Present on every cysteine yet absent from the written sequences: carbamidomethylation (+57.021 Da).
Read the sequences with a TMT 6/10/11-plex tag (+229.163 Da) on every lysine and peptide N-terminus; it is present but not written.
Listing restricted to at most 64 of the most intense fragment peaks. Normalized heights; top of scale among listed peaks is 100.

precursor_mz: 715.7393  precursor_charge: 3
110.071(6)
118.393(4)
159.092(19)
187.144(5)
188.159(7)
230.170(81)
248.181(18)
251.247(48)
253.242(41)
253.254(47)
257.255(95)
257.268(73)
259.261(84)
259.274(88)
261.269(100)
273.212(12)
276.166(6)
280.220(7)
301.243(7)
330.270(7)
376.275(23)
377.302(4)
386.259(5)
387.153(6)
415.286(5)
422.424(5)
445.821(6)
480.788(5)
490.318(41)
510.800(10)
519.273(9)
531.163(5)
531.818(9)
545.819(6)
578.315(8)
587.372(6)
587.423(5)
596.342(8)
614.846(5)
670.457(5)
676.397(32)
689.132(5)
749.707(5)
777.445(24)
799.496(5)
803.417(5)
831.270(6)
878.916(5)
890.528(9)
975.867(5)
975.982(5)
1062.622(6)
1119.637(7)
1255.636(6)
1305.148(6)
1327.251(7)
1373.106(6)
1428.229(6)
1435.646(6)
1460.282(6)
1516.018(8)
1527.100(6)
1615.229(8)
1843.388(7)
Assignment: KM(+15.99)EYGATLTWNK
Estimated confidence: near certain
Other possibilities: n/a
Modifications: oxidation on M2; Calculated mass: 2144.1908 Da; Precursor mass error: +2.4 ppm; Matched intensity: 22%; Bonds covered: 8 of 11; Observed mass: 2144.196 Da; Residues whose order the peaks leave open: M2-Y4, A6-T7
Annotated peaks: immonium W 159.092, whole tag 230.170, y1 376.275, y2 490.318, b1 587.423, y3 676.397, y4 777.445, y5 890.528, y7 1062.622, y8 1119.637

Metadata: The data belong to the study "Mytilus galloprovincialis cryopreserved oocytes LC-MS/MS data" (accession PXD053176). In terms of species, the sample is from Mytilus galloprovincialis. Experimental condition: material: oocytes; multiplexed conditions: seawater control, DMSO 1.5 M, ethylene glycol 1.5 M, each cryoprotectant with flash freezing or monitored slow freezing; fraction: 8. The sample was digested using trypsin. Instrument = LTQ Orbitrap Elite.